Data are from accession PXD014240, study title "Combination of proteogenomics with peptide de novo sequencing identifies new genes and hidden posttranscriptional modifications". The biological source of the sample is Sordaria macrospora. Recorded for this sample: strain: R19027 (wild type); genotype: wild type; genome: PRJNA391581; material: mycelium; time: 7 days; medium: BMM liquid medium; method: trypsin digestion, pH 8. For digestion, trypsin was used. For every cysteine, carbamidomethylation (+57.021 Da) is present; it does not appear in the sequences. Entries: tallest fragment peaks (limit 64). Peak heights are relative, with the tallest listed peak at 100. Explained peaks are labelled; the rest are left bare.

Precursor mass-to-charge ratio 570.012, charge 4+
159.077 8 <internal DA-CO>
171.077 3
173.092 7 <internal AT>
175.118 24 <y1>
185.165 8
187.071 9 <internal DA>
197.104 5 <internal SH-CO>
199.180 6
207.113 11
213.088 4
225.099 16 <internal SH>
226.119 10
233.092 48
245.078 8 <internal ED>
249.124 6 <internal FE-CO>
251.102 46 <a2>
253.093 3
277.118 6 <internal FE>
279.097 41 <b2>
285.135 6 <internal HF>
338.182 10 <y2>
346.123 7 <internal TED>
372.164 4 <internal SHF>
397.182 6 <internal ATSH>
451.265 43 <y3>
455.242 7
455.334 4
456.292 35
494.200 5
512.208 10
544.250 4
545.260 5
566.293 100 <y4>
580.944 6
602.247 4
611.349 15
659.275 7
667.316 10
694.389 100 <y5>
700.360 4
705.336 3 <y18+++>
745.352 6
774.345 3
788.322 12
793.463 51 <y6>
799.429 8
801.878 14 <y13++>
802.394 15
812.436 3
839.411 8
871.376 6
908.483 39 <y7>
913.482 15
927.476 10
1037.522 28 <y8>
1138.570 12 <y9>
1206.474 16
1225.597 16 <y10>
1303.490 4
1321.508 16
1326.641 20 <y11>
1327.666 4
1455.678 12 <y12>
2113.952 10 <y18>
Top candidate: YDATSHFETSTEDVKDIYR (prob. 99%)
Modifications: none
Calculated monoisotopic mass: 2276.0233 Da
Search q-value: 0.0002
Species: Sordaria macrospora